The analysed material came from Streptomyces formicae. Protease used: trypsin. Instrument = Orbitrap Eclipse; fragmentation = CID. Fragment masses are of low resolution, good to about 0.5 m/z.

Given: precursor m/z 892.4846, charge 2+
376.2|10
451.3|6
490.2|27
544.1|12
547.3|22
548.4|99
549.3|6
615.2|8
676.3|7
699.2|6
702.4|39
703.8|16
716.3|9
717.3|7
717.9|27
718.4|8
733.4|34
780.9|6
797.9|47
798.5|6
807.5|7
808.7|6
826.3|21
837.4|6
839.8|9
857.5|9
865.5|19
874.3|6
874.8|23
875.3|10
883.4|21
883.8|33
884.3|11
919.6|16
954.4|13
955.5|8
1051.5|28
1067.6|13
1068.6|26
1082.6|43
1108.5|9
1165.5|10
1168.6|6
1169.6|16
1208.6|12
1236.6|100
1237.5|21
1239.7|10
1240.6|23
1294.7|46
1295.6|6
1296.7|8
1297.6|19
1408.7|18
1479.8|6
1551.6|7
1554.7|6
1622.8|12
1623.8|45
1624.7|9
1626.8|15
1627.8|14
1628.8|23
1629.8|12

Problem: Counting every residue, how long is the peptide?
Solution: The peptide has 11 residues.

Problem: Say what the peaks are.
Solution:
376.2 → b1
451.3 → y1
490.2 → b2
548.4 → y2
549.3 → y2 isotope
676.3 → y4
702.4 → b4
733.4 → y5
837.4 → a5
865.5 → b5
883.8 → precursor-H2O^2+
919.6 → y6
1051.5 → b6
1082.6 → y7
1108.5 → b7
1165.5 → b8
1208.6 → a9
1236.6 → b9
1237.5 → b9 isotope
1294.7 → y9
1295.6 → y9 isotope
1408.7 → y10

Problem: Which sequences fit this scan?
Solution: [TMTpro]-ANPDYWGGAPK[TMTpro]
Probability: 99%
Other possibilities: none

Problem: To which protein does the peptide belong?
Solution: Nickel ABC transporter, periplasmic nickel-binding protein nikA2 (KY5_0784c, A0A291Q2H3), residues 212 to 222.

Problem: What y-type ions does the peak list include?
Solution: y1, y2, y4, y5, y6, y7, y9 and y10.